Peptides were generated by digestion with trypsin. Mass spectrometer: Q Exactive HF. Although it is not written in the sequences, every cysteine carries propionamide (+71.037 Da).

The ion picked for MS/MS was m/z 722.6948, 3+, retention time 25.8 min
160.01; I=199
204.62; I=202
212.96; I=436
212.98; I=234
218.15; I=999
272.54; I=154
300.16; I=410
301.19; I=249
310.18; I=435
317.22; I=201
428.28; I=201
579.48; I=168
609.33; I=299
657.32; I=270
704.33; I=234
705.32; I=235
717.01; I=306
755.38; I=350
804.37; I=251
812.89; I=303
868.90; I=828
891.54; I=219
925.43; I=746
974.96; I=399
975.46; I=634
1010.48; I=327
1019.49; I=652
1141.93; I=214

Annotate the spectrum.
y2 +AK 218.15
y3 +V 317.22
y11++ 609.33
y13++ +YE 755.38
y14++ +D 812.89
y18++ 1019.49
b6 657.32
b14++ 804.37
b15++ +E 868.90
b16++ +I 925.43
b17++ +V 974.96
b18++ +A 1010.48
p-NH3+++ 717.01
b17++ isotope 975.46

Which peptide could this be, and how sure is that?
KGQEVDYEGSRTQEEIVAK - 99%

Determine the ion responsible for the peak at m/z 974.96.
For m/z 974.96, the assignment is b17++: the first 17 residues (KGQEVDYEGSRTQEEIV), charge 2+.

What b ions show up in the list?
b6, b14, b15, b16, b17 and b18.

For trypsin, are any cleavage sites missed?
2 altogether: after K1 and R11.